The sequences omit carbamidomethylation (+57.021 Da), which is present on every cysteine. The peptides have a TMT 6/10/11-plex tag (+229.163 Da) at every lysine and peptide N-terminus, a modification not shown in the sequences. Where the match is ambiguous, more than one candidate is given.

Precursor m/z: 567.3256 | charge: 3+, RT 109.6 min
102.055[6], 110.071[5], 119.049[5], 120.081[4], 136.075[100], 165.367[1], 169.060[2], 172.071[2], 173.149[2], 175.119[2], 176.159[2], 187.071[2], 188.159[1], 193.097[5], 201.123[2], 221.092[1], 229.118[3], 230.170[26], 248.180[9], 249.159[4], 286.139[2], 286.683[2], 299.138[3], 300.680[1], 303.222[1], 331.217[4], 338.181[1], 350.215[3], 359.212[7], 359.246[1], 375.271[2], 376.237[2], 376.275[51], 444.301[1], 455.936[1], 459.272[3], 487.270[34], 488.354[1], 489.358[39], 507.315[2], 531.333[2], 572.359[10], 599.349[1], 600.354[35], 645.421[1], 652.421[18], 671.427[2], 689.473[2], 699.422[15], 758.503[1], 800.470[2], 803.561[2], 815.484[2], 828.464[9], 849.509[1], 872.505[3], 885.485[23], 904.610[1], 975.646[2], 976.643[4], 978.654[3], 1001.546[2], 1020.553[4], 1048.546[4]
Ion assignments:
* 136.075 = imm Y
* 376.275 = y1
* 489.358 = y2
* 600.354 = b3
* 487.270 = b2
* 230.170 = tag ion
* 885.485 = b6
* 652.421 = y3
* 699.422 = b4
* 572.359 = a3
* 828.464 = b5
* 359.212 = b1
* 102.055 = imm E
* 193.097 = internal GY-CO
* 1020.553 = a7
* 331.217 = a1
* 1048.546 = b7
* 872.505 = y5
* 459.272 = a2
* 229.118 = internal VE
* 800.470 = a5
* 815.484 = y4
* 1001.546 = y6
* 286.139 = internal VEG
* 169.060 = internal EG-H2O
* 671.427 = a4
* 187.071 = internal EG
* 201.123 = internal VE-CO
* 221.092 = internal GY
* 359.246 = y1-NH3
Assignment: EQIVEGYYLK
How sure: 99%
Modifications: only the fixed ones
Formula: C74[13C]8H128N14[15N]2O22
Theoretical neutral mass: 1698.9598 Da
Intensity explained: 84%
Protein's organism: Mus musculus
Measured neutral mass: 1698.955 Da

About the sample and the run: Biological source: Mus musculus. The sample: material: primary lung fibroblasts; tmt channels: control, hypoosmotic, hyperosmotic, low temperature, high temperature (duplicates) mixed in one run. The protease used was trypsin. The fragmentation method was HCD, and the measurements were made on Q Exactive.